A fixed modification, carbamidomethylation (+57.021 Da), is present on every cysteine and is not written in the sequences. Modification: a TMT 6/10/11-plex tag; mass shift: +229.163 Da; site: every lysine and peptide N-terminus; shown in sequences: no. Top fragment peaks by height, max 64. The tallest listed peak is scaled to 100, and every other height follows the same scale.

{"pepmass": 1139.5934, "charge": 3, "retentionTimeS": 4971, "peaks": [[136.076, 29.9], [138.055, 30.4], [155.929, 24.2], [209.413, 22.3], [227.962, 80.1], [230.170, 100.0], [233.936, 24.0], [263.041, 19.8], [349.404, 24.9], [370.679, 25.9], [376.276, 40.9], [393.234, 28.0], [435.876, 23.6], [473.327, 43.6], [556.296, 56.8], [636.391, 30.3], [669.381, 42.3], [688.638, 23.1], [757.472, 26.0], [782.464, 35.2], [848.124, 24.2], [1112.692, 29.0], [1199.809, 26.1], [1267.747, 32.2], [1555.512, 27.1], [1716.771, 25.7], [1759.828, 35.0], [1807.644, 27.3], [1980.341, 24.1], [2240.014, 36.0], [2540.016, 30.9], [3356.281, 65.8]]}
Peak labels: y1 +K (376.28), y2 +P (473.33), y3 +Y (636.39), y14 (1759.83), b1 +Y (393.23), b2 +Y (556.30), b3 +L (669.38), b4 +L (782.46), imm(Y) (136.08), tag ion (230.17)
Top candidate: YYLLPEEYKPYADDGLGYGDYPK, 0.90
Modifications: only the fixed ones; Chemical formula: C154[13C]12H237N28[15N]3O46; Error: +3.2 ppm; Bonds covered: 8 of 22

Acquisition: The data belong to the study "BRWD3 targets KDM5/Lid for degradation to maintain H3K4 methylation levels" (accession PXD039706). Material from Drosophila melanogaster was analysed. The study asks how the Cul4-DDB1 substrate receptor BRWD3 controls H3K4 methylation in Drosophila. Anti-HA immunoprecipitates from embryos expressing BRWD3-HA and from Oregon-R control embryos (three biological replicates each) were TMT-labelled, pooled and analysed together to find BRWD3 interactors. Conditions of this sample: material: embryos; time: 18-24 h after egg laying; extract: anti-HA immunoprecipitation; mixed conditions: BRWD3-HA IP and Oregon-R control IP, 3 replicates each. Proteins were proteolysed with trypsin. Peptides were fragmented with HCD and the spectra were recorded on Orbitrap Fusion.